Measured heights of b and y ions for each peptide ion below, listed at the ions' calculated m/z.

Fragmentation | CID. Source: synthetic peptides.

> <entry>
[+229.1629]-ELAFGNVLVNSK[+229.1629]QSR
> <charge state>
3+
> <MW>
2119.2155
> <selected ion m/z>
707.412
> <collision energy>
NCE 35
Product m/z;intensity;Ion
262.151;3;y2
359.213;36;b1
374.237;5;y4²⁺
390.210;5;y3
417.753;3;y5²⁺
472.297;31;b2
474.775;10;y6²⁺
524.309;16;y7²⁺
543.334;55;b3
580.851;17;y8²⁺
630.385;12;y9²⁺
687.407;19;y10²⁺
690.402;33;b4
715.917;14;y11²⁺
747.467;24;y4
789.452;48;y12²⁺
824.970;62;y13²⁺
834.500;16;y5
861.467;76;b6
866.014;16;b12²⁺
881.512;100;y14²⁺
930.043;22;b13²⁺
948.542;43;y6
960.535;52;b7
973.559;52;b14²⁺
1047.611;36;y7
1073.619;19;b8
1160.695;21;y8
1172.688;10;b9
1259.763;5;y9
1286.731;3;b10
1430.828;3;y11
END

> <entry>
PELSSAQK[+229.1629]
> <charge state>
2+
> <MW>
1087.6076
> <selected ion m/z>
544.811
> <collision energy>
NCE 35
Product m/z;intensity;Ion
227.103;57;b2
331.705;3;y4²⁺
340.187;44;b3
375.221;6;y5²⁺
376.276;69;y1
427.219;19;b4
431.763;15;y6²⁺
496.285;14;y7²⁺
504.334;100;y2
514.251;19;b5
575.371;62;y3
585.288;14;b6
662.403;73;y4
713.346;23;b7
749.435;96;y5
862.520;56;y6
991.562;3;y7
END

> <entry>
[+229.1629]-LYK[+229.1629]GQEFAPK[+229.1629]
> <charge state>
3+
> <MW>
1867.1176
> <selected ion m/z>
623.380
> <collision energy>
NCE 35
Product m/z;intensity;Ion
188.642;1;y1²⁺
237.168;2;y2²⁺
343.254;12;b1
376.276;12;y1
410.742;1;y5²⁺
432.291;17;b3²⁺
460.802;9;b4²⁺
473.328;88;y2
474.771;16;y6²⁺
506.318;7;b2
524.831;34;b5²⁺
544.366;21;y3
589.353;61;b6²⁺
662.887;46;b7²⁺
681.911;9;y8²⁺
691.434;25;y4
698.405;100;b8²⁺
746.932;4;b9²⁺
763.443;51;y9²⁺
820.477;29;y5
863.576;1;b3
920.597;2;b4
948.535;2;y6
1005.557;7;y7
1177.698;2;b6
1324.767;3;b7
1395.804;7;b8
END

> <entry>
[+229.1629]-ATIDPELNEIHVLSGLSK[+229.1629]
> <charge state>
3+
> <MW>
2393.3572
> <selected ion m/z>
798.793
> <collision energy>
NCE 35
Product m/z;intensity;Ion
301.207;2;b1
376.276;12;y1
402.255;1;b2
463.308;25;y2
515.339;2;b3
535.332;10;y8²⁺
576.392;13;y3
591.874;7;y9²⁺
630.366;60;b4
633.413;41;y4
656.395;2;y10²⁺
713.417;5;y11²⁺
720.445;54;y5
731.891;100;b11²⁺
769.959;6;y12²⁺
781.425;85;b12²⁺
833.529;80;y6
834.480;22;y13²⁺
837.967;33;b13²⁺
856.461;13;b6
881.483;26;b14²⁺
883.006;66;y14²⁺
909.994;13;b15²⁺
932.598;32;y7
940.520;2;y15²⁺
966.536;21;b16²⁺
969.545;9;b7
997.062;2;y16²⁺
1010.052;10;b17²⁺
1047.586;3;y17²⁺
1069.657;22;y8
1083.588;5;b8
1182.741;2;y9
1212.631;16;b9
1325.715;26;b10
END

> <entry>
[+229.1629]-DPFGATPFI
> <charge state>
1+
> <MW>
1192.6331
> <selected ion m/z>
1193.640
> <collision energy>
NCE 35
Product m/z;intensity;Ion
345.197;6;b1
376.223;1;y3
442.250;1;b2
477.271;1;y4
589.318;10;b3
646.340;18;b4
717.377;47;b5
818.425;100;b6
849.451;33;y8
915.477;1;b7
1062.546;31;b8
END

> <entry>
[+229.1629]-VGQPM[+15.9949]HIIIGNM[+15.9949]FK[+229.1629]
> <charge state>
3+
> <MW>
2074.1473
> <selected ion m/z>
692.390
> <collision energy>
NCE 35
Product m/z;intensity;Ion
329.239;3;b1
376.276;14;y1
386.260;1;b2
448.237;72;b6²⁺
477.768;7;y6²⁺
504.779;78;b7²⁺
514.319;17;b3
523.344;21;y2
534.310;3;y7²⁺
561.321;78;b8²⁺
590.852;1;y8²⁺
611.371;1;b4
617.863;75;b9²⁺
646.373;21;b10²⁺
659.381;11;y9²⁺
670.380;100;y3
703.395;8;b11²⁺
758.407;19;b5
776.912;11;b12²⁺
781.425;4;y11²⁺
784.422;18;y4
841.444;71;y5
850.447;11;b13²⁺
873.965;3;y13²⁺
895.466;11;b6
954.528;43;y6
1008.550;4;b7
1067.612;36;y7
1121.634;4;b8
1180.696;4;y8
1234.718;1;b9
END

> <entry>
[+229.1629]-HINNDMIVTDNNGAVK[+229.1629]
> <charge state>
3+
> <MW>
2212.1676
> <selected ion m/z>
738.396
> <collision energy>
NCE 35
Product m/z;intensity;Ion
359.226;3;y5²⁺
367.229;3;b1
376.276;94;y1
412.217;35;b5²⁺
416.248;3;y6²⁺
473.761;4;y7²⁺
475.344;81;y2
477.737;31;b6²⁺
480.313;12;b2
524.285;11;y8²⁺
534.279;67;b7²⁺
546.381;24;y3
573.819;8;y9²⁺
583.813;42;b8²⁺
594.356;4;b3
603.403;56;y4
630.361;6;y10²⁺
634.337;22;b9²⁺
691.850;32;b10²⁺
695.882;7;y11²⁺
708.399;8;b4
717.446;86;y5
748.872;10;b11²⁺
753.395;3;y12²⁺
805.893;68;b12²⁺
810.417;3;y13²⁺
823.426;8;b5
831.489;11;y6
834.404;38;b13²⁺
867.438;3;y14²⁺
869.923;93;b14²⁺
919.457;100;b15²⁺
946.516;14;y7
954.466;14;b6
1047.563;21;y8
1067.551;25;b7
1146.632;7;y9
1166.619;21;b8
1267.667;3;b9
1382.694;1;b10
END

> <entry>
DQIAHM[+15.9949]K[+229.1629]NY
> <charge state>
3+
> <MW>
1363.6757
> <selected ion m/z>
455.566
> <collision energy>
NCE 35
Product m/z;intensity;Ion
182.081;9;y1
244.093;31;b2
296.124;4;y2
356.658;2;b6²⁺
357.177;10;b3
400.712;6;y4²⁺
428.214;13;b4
469.242;15;y5²⁺
504.760;52;y6²⁺
535.287;10;b7²⁺
561.302;100;y7²⁺
565.273;2;b5
592.308;39;b8²⁺
653.382;2;y3
END